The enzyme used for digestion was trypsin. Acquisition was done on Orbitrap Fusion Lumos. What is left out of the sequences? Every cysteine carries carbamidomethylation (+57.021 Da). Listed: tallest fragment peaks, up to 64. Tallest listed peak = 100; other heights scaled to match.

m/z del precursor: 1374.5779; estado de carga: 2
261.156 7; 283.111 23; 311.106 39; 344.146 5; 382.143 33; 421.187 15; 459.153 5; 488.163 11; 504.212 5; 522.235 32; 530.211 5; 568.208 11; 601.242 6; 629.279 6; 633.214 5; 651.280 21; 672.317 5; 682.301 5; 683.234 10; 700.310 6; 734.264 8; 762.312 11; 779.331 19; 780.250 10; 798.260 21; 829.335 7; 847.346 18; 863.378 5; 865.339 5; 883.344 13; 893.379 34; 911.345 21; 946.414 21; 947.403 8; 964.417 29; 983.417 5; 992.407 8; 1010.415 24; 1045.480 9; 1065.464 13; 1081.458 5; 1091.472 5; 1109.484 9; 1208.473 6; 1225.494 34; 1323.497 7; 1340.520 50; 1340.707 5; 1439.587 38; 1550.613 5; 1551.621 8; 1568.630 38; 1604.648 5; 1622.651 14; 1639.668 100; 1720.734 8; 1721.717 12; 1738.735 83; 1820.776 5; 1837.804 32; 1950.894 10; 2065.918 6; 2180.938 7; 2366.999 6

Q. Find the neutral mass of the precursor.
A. Using (m/z − 1.00728) × 2, the mass is 2747.141 Da.

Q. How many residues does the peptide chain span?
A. 24 residues long.

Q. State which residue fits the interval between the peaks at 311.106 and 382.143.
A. That is a gap of 71.037, so it matches alanine (A) (residue mass 71.037).

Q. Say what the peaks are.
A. y2+ +NK (261.156), y3+ +C (421.187), y4+ +T (522.235), y5+ +E (651.280), y6+ +Q (779.331), y7+ +N (893.379), y8+ +A (964.417), y9+ +T (1065.464), y10+ +C (1225.494), y11+ +D (1340.520), y12+ +V (1439.587), y13+ +E (1568.630), y14+ +A (1639.668), y15+ +V (1738.735), y16+ +V (1837.804), y17+ +L (1950.894), y18+ +D (2065.918), y19+ +D (2180.938), y21+ +GE (2366.999), b2+ +M[Oxidation]Y (311.106), b3+ +A (382.143), b5+ +GE (568.208), b6+ +D (683.234), b7+ +D (798.260), b8+ +L (911.345), b9+ +V (1010.415), b10+ +V (1109.484), y6-NH3+ (762.312), y8-H2O+ (946.414), y10-NH3+ (1208.473), y11-NH3+ (1323.497), y13-H2O+ (1550.613), y14-NH3+ (1622.651), y15-H2O+ (1720.734), y15-NH3+ (1721.717), y16-NH3+ (1820.776), b5-CH4SO+ (504.212), b7-CH4SO+ (734.264), b7-H2O+ (780.250), b8-CH4SO+ (847.346), b9-H2O+ (992.407), b10-CH4SO+ (1045.480), b10-H2O+ (1091.472), a2+ (283.111), int DDL (344.146), y13-H2O+ isotope (1551.621)

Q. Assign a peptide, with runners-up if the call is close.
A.
  M[Oxidation]YAGEDDLVVAEVDCTANQETCNK (prob. 99%)

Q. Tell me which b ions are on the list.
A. b2, b3, b5, b6, b7, b8, b9 and b10.